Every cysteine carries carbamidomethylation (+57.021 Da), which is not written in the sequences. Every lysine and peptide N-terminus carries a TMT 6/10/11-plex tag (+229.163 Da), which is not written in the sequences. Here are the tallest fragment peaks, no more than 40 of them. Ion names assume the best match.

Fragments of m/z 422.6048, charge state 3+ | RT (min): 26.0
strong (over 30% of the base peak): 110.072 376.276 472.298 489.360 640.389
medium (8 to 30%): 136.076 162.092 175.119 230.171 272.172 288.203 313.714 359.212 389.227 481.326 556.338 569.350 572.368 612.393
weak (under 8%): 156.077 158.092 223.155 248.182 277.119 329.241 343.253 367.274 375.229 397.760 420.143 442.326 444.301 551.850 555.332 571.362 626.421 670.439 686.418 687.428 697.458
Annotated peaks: y1 +K 376.276; y2 +I 489.360; y3 +H 626.421; y3(2+) 313.714; y4 +A 697.458; y5(2+) +P 397.760; b1 +E 359.212; b2 +I 472.298; b3 +P 569.350; b4 +A 640.389; b5(2+) +H 389.227; a2 444.301; a4 612.393; immonium H 110.072; whole tag 230.171
Best candidate: EIPAHIK
ID confidence: high, 99%
Other possibilities: n/a
Calculated monoisotopic mass: 1264.7909 Da
Error: +1.3 ppm
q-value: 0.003
From protein: ATP-dependent RNA helicase DDX1 (Ddx1, Q641Y8)
Protein positions: 217-223
Organism: Rattus norvegicus
Precursor neutral mass: 1264.793 Da
Order not fixed by the main ion series: none

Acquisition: Source organism: Rattus norvegicus. The sample: material: adenohypophysis; multiplexed conditions: negative control and GnRH (gonadorelin) treated. The protease used was trypsin. Spectra from Q Exactive HF, fragmentation method HCD.